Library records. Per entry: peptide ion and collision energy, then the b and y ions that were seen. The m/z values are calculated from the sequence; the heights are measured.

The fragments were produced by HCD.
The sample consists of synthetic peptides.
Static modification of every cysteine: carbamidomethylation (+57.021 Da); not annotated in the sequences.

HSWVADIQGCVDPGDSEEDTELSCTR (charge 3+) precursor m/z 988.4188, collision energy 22
175.119   41 = y1
276.167   47 = y2
405.201   67 = b7²⁺
436.197   112 = y3
469.230   45 = b8²⁺
510.246   107 = b4
523.229   259 = y4
581.283   82 = b5
636.313   176 = y5
696.310   129 = b6
733.330   34 = b13²⁺
765.356   74 = y6
798.328   999 = y14²⁺
809.394   254 = b7
855.842   254 = y15²⁺
866.404   107 = y7
937.453   310 = b8
981.431   131 = y8
994.474   68 = b9
1013.902   95 = y18²⁺
1077.931   54 = y19²⁺
1110.473   136 = y9
1154.505   110 = b10
1221.014   50 = b22²⁺
1253.573   172 = b11
1326.548   138 = y11
1368.600   513 = b12
1595.649   283 = y14
1710.676   63 = y15

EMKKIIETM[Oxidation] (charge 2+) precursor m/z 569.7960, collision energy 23
166.053   839 = y1
261.090   96 = b2
267.101   999 = y2
389.185   28 = b3
396.144   286 = y3
439.754   256 = y7²⁺
487.273   85 = b8²⁺
505.275   766 = y8²⁺
509.228   240 = y4
517.280   98 = b4
622.312   116 = y5
630.364   199 = b5
743.448   308 = b6
750.407   260 = y6
872.491   316 = b7
878.502   269 = y7
973.539   237 = b8

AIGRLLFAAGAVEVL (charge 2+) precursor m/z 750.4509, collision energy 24
132.102   73 = y1
185.128   18 = b2
231.170   235 = y2
242.150   7 = b3
360.213   98 = y3
398.251   14 = b4
421.766   3 = b8²⁺
457.285   11 = b9²⁺
459.281   46 = y4
485.795   145 = b10²⁺
511.335   19 = b5
521.314   546 = b11²⁺
530.318   7 = y5
570.848   507 = b12²⁺
587.340   31 = y6
624.419   152 = b6
635.369   999 = b13²⁺
658.377   42 = y7
658.390   42 = y13²⁺
684.904   225 = b14²⁺
729.414   38 = y8
771.488   129 = b7
842.525   118 = b8
876.483   22 = y9
913.562   175 = b9
970.583   63 = b10
1041.620   271 = b11
1140.689   239 = b12
1269.731   305 = b13
1315.773   9 = y13
1368.800   16 = b14

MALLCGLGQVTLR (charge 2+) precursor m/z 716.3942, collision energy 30
175.119   59 = y1
203.085   377 = b2
288.203   30 = y2
316.169   499 = b3
389.251   77 = y3
429.253   61 = b4
488.319   62 = y4
502.271   98 = y9²⁺
558.813   40 = y10²⁺
589.284   15 = b5
615.355   13 = y11²⁺
616.378   50 = y5
646.305   31 = b6
673.399   406 = y6
759.389   4 = b7
786.483   108 = y7
816.411   4 = b8
843.505   598 = y8
944.469   5 = b9
1003.535   999 = y9
1043.538   4 = b10
1116.619   369 = y10
1229.703   74 = y11
1300.741   20 = y12

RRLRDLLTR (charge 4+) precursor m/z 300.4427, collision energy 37
157.108   250 = b2²⁺
175.119   752 = y1
194.803   166 = b4³⁺
213.650   43 = b3²⁺
233.145   576 = b5³⁺
270.840   37 = b6³⁺
276.167   999 = y2
291.701   74 = b4²⁺
296.187   152 = y7³⁺
313.210   37 = b2
348.221   12 = y8³⁺
349.214   44 = b5²⁺
387.235   14 = y6²⁺
389.251   342 = y3
405.756   28 = b6²⁺
426.294   124 = b3
443.777   21 = y7²⁺
502.335   177 = y4
617.362   49 = y5

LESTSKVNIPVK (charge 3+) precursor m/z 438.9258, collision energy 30
147.113   999 = y1
243.134   385 = b2
343.234   556 = y3
430.230   243 = b8²⁺
442.782   216 = y8²⁺
493.306   141 = y9²⁺
536.822   933 = y10²⁺
601.343   499 = y11²⁺
669.429   285 = y6
797.524   116 = y7
859.452   102 = b8
884.556   180 = y8

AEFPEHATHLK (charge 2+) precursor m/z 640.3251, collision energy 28
147.113   80 = y1
201.087   384 = b2
260.197   85 = y2
348.155   99 = b3
353.703   31 = y6²⁺
397.256   48 = y3
418.225   25 = y7²⁺
445.208   6 = b4
466.751   870 = y8²⁺
498.303   63 = y4
510.730   108 = b9²⁺
540.285   999 = y9²⁺
567.272   79 = b10²⁺
569.341   94 = y5
574.251   6 = b5
604.807   62 = y10²⁺
706.399   138 = y6
711.310   33 = b6
782.347   31 = b7
835.442   86 = y7
883.394   37 = b8
932.495   671 = y8
1020.453   74 = b9
1079.563   104 = y9
1133.537   60 = b10

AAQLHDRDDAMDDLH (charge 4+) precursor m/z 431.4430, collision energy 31
143.081   60 = b2
156.077   999 = y1
269.161   280 = y2
271.140   36 = b3
303.151   10 = b8³⁺
341.493   21 = b9³⁺
384.188   64 = y3
396.709   6 = b7²⁺
447.183   67 = y11³⁺
454.223   14 = b8²⁺
484.877   39 = y12³⁺
485.537   16 = b13³⁺
499.215   148 = y4
511.736   340 = b9²⁺
527.563   13 = y13³⁺
544.227   20 = y9²⁺
547.255   158 = b10²⁺
551.242   116 = y14³⁺
601.741   71 = y10²⁺
630.255   41 = y5
670.270   149 = y11²⁺
701.292   33 = y6
726.812   125 = y12²⁺
727.802   55 = b13²⁺
816.319   9 = y7
931.346   7 = y8
1022.465   13 = b9

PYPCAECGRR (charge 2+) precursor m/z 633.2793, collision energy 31
175.119   171 = y1
261.123   171 = b2
503.221   999 = y8²⁺
548.272   45 = y4
584.753   218 = y9²⁺
1005.435   164 = y8
1091.440   30 = b9

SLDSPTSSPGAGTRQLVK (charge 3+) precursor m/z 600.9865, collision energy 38
147.113   182 = y1
201.123   536 = b2
244.166   24 = y4²⁺
246.181   92 = y2
316.150   299 = b3
403.182   56 = b4
436.769   8 = y8²⁺
465.280   23 = y9²⁺
487.324   13 = y4
513.806   470 = y10²⁺
557.322   139 = y11²⁺
600.838   158 = y12²⁺
643.425   22 = y5
651.362   155 = y13²⁺
699.889   276 = y14²⁺
743.405   67 = y15²⁺
800.918   44 = y16²⁺
801.494   157 = y7
872.531   66 = y8
929.553   169 = y9
1026.605   999 = y10
1113.637   203 = y11
1200.670   236 = y12
1301.717   109 = y13

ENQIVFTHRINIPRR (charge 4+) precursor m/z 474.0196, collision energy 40
175.119   999 = y1
214.640   70 = y3²⁺
244.093   68 = b2
271.182   31 = y4²⁺
308.867   15 = y7³⁺
328.204   22 = y5²⁺
331.220   11 = y2
354.553   128 = y8³⁺
372.151   41 = b3
384.746   86 = y6²⁺
388.235   248 = y9³⁺
428.273   217 = y3
437.258   837 = y10³⁺
462.796   52 = y7²⁺
470.281   728 = y11³⁺
507.976   79 = y12³⁺
531.326   160 = y8²⁺
541.357   16 = y4
581.849   310 = y9²⁺
655.384   431 = y10²⁺
704.918   160 = y11²⁺
761.460   20 = y12²⁺
768.484   29 = y6

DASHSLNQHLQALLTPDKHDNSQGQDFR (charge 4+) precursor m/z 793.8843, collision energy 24
175.119   44 = y1
187.071   47 = b2
274.103   30 = b3
322.187   999 = y2
411.162   156 = b4
495.723   334 = b9²⁺
498.194   57 = b5
565.273   12 = y4
602.260   386 = y10²⁺
611.278   121 = b6
616.294   369 = b11²⁺
622.294   46 = y5
651.813   393 = b12²⁺
666.308   682 = y11²⁺
690.672   31 = y18³⁺
703.027   64 = b19³⁺
708.355   342 = b13²⁺
725.321   28 = b7
728.366   127 = y19³⁺
741.370   178 = b20³⁺
750.353   65 = y6
764.897   242 = b14²⁺
772.348   248 = y13²⁺
774.052   66 = y20³⁺
779.384   108 = b21³⁺
808.395   40 = b22³⁺
815.421   200 = b15²⁺
822.872   226 = y14²⁺
837.385   48 = y7
851.081   21 = b23³⁺
853.380   79 = b8
854.753   48 = y22³⁺
879.414   152 = y15²⁺
892.448   64 = y23³⁺
912.774   34 = b25³⁺
921.458   377 = y24³⁺
921.461   377 = b17²⁺
935.956   115 = y16²⁺
951.117   380 = b26³⁺
967.145   39 = y25³⁺
971.474   149 = y17²⁺
985.508   69 = b18²⁺
990.439   65 = b9
1035.504   215 = y18²⁺
1066.455   69 = y9
1092.046   60 = y19²⁺
1103.523   28 = b10
1203.514   31 = y10
1415.703   18 = b13

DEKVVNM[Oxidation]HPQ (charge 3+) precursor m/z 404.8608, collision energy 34
147.076   297 = y1
244.129   999 = y2
245.077   117 = b2
373.172   185 = b3
381.188   185 = y3
472.240   627 = b4
484.753   86 = y8²⁺
528.224   180 = y4
571.309   74 = b5
642.266   257 = y5
685.352   20 = b6
741.335   100 = y6
840.403   38 = y7